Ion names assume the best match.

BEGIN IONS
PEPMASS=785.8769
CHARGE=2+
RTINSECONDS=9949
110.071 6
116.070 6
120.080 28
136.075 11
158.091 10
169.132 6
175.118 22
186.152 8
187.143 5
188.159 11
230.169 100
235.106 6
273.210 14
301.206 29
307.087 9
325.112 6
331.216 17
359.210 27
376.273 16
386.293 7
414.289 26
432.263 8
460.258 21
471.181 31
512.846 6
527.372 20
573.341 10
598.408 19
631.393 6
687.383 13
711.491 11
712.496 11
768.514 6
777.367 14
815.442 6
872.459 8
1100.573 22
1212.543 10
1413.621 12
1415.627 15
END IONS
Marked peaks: 175.118 is y1 +R, 471.181 is y3 +FC(mmts), 1212.543 is y10, 359.210 is b1 +(tmt)-E, 460.258 is b2 +T, 573.341 is b3 +L, 687.383 is b4 +N, 815.442 is b5 +Q, 872.459 is b6 +G, 1100.573 is b8 +LD, 158.091 is y1-NH3, 307.087 is y2-NH3, 331.216 is a1, 432.263 is a2, 777.367 is p-NH3 2+, 120.080 is F immonium, 230.169 is cleaved tag
ID: (tmt)-ETLNQGLDFC(mmts)R, near certain, 99%
Mods: a TMT 6/10/11-plex tag on the N-terminus and methylthio (MMTS) blocking on C10
Elemental formula: C63[13C]4H108N17[15N]O21S2
Calculated mass: 1569.7482 Da
Backbone bonds with an ion: 8 of 10
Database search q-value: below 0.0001
Neutral mass: 1569.739 Da
Order not shown by the fragments: L7-D8, F9-C10

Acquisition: Organisms in this study: Mus musculus and Rattus norvegicus. Protease for the digest: trypsin. Data were collected on Q Exactive HF.